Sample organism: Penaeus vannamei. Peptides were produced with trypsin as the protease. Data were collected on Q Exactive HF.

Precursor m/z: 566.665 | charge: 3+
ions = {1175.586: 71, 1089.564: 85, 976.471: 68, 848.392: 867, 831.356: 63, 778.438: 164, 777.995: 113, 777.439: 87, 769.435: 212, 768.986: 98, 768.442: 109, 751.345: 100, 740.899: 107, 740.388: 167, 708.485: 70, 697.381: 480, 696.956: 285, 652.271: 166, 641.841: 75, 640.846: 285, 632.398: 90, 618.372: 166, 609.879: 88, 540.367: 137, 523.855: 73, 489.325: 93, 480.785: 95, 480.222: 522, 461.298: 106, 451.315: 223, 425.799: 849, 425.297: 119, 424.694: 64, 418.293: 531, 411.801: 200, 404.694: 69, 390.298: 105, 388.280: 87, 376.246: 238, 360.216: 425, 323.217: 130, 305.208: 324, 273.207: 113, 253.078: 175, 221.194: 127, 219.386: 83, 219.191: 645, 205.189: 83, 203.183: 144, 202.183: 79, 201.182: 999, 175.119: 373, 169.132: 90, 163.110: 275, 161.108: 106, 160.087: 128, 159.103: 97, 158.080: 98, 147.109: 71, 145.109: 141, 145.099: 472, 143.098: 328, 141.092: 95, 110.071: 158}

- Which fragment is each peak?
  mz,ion
175.119,y1
480.222,y4
652.271,y6
751.345,y7
848.392,y8
424.694,y8^2
640.846,y9^2
418.293,b1
425.799,b2^2
523.855,b4^2
609.879,b6^2
831.356,y8-NH3
390.298,a1
305.208,cleaved tag

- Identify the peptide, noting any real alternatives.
  * (itraq8)-LK(itraq8)PVGDSSMR	0.99

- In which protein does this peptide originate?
  I-connectin (C7M84_016129, A0A3R7NSY1), residues 1260 to 1269; it is shared, with other genes numbering 1.